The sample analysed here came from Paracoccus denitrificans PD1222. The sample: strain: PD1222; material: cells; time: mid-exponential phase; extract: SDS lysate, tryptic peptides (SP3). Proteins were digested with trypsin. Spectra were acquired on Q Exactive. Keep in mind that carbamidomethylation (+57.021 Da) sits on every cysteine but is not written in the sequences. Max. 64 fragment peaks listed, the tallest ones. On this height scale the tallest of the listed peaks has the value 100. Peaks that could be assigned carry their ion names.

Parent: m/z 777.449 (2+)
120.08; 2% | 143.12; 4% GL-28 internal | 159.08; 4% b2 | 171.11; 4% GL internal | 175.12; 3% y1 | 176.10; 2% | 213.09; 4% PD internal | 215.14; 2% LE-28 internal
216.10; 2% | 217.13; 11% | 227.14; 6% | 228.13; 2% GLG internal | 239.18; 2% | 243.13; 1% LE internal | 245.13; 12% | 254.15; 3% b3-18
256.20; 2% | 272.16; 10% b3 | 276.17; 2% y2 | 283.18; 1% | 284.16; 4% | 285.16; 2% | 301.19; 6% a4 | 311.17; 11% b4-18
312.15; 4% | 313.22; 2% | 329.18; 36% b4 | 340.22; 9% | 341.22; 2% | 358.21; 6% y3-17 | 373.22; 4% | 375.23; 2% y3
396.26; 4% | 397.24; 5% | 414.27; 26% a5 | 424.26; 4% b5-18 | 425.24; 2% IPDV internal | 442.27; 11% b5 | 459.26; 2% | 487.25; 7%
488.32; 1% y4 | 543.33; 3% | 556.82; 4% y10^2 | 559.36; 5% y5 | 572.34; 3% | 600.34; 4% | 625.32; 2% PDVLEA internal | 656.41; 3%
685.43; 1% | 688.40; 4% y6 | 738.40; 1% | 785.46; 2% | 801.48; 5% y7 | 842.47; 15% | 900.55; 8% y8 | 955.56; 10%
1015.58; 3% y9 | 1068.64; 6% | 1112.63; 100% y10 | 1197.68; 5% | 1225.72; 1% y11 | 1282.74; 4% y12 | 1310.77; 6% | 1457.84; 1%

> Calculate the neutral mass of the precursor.
The value is 1552.883 Da, the product of (m/z − 1.00728) and 2.

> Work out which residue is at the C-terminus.
R (arginine).

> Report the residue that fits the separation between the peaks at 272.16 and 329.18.
For a gap of 57.02, the match is glycine (G), with residue mass 57.02.

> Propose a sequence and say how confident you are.
TGLGIPDVLEAIVTR (prob. 99%)

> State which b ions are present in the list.
b2, b3, b4 and b5.